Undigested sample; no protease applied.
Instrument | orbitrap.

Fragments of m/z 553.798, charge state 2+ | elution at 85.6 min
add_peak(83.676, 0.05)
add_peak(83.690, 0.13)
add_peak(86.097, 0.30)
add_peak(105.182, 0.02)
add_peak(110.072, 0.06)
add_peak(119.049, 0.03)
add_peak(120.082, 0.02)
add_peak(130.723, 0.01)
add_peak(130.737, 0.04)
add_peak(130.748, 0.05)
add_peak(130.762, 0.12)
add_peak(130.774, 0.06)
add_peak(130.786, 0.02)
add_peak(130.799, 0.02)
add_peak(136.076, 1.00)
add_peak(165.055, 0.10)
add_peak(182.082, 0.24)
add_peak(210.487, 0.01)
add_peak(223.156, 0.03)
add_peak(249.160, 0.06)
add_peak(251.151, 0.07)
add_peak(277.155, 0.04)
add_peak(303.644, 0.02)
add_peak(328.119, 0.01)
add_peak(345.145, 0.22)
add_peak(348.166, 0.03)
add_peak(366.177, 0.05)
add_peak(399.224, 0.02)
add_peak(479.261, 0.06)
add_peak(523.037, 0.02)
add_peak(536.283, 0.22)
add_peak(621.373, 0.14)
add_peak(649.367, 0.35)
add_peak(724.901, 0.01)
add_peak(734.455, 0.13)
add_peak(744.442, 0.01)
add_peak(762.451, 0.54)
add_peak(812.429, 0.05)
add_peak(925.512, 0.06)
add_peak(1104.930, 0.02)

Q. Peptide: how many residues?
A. Length: 9 residues.

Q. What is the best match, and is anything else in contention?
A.
1. HLDLGILYY	confident, 99%

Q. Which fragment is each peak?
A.
182.082,y1 +Y
345.145,y2 +Y
251.151,b2 +HL
366.177,b3 +D
479.261,b4 +L
536.283,b5 +G
649.367,b6 +I
762.451,b7 +L
925.512,b8 +Y
348.166,b3-H2O
744.442,b7-H2O
223.156,a2
621.373,a6
734.455,a7
249.160,int LY-CO
277.155,int LY
399.224,int LDLG
86.097,imm L/I
110.072,imm H
136.076,imm Y

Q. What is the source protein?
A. UDP-N-acetylglucosamine--dolichyl-phosphate N-acetylglucosaminephosphotransferase (DPAGT1, Q9H3H5), residues 162 to 170.